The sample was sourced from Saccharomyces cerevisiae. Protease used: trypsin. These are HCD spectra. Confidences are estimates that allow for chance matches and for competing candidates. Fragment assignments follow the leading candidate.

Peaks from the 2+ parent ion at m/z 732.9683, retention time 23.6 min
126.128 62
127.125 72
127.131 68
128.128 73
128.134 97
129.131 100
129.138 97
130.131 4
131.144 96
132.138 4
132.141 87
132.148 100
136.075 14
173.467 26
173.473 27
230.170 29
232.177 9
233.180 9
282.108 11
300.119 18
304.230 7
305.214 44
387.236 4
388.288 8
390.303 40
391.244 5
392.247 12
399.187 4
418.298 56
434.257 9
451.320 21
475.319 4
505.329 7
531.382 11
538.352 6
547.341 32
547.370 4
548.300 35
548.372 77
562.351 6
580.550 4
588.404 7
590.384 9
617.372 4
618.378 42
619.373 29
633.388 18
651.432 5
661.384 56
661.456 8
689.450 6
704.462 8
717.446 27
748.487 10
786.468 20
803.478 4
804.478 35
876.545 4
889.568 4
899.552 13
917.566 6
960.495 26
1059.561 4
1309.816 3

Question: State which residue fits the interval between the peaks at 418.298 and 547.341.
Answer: Here the gap is 129.043, a match for glutamate (E) with its residue mass of 129.043.

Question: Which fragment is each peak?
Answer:
  548.372 y2
  418.298 b1
  305.214 tag ion
  618.378 b3
  390.303 a1
  804.478 b5
  547.341 b2
  619.373 b3 iso1
  717.446 b4
  451.320 y1
  786.468 b5-H2O
  899.552 b6-H2O
  748.487 y4
  590.384 a3
  661.456 y3
  689.450 a4
  917.566 b6
  889.568 a6

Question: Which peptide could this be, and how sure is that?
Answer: [iTRAQ8plex]-IEAVSLPK[iTRAQ8plex] [very high, 99%]

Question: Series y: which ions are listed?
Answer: y1, y2, y3 and y4.

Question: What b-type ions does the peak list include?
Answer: b1, b2, b3, b4, b5 and b6.

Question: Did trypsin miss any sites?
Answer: Zero missed sites.